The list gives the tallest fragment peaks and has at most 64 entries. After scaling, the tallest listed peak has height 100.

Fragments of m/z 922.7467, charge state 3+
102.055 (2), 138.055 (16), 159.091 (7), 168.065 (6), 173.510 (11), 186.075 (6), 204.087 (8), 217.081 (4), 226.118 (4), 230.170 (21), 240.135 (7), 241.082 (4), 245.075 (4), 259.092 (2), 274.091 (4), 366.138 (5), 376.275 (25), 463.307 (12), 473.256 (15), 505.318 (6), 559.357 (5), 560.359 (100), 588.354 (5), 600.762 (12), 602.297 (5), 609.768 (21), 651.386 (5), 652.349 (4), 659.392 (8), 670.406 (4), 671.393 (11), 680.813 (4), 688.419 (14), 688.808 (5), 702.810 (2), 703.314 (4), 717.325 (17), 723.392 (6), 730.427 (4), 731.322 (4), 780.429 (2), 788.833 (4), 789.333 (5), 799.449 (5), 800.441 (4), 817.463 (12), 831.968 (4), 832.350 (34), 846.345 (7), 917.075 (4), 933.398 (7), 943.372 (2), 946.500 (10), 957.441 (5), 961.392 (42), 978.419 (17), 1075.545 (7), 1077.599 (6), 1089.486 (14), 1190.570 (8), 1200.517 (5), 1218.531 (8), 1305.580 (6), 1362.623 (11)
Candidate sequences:
  GADEDDEK[TMT6plex]EWGDDEEEQPSK[TMT6plex] | 99%
Molecular formula: C109[13C]8H174N26[15N]2O49; Precursor error: -0.4 ppm; Matched intensity: 57%; Species: Homo sapiens; Measured neutral mass: 2765.218 Da; Residues whose order the peaks leave open: G1-K8
Peaks accounted for:
ion	m/z
Imm-E	102.06
Imm-W	159.09
int. DE-CO	217.08
int. QP	226.12
cleaved tag	230.17
int. EE-H2O	241.08
int. DE	245.08
int. EE	259.09
y1	376.28
y2	463.31
y3	560.36
b9-H2O 2+	600.76
b9 2+	609.77
y4-H2O	670.41
y4-NH3	671.39
y4	688.42
b10 2+	702.81
b10 2+ 13C	703.31
b11 2+	731.32
b12 2+	788.83
b12 2+ 13C	789.33
y5-H2O	799.45
y5-NH3	800.44
y5	817.46
b13 2+	846.35
prec-NH3 3+	917.08
y6	946.50
y7	1075.55
b8	1089.49
y8	1190.57
b9-H2O	1200.52
b9	1218.53
y10	1362.62

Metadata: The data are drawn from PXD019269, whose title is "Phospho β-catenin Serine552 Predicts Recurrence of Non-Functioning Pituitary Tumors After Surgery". Sample origin: Homo sapiens. Sample details: material: pituitary tumour tissue; clinical group: non-functioning pituitary tumour; extract: TiO2 phosphopeptide enrichment; tmt channels: non-invasive/non-recurrent (126), invasive (127, 129), recurrent (130); fraction: bRPLC fraction 11. Cleaved with trypsin. The fragmentation method was HCD, and the measurements were made on LTQ Orbitrap.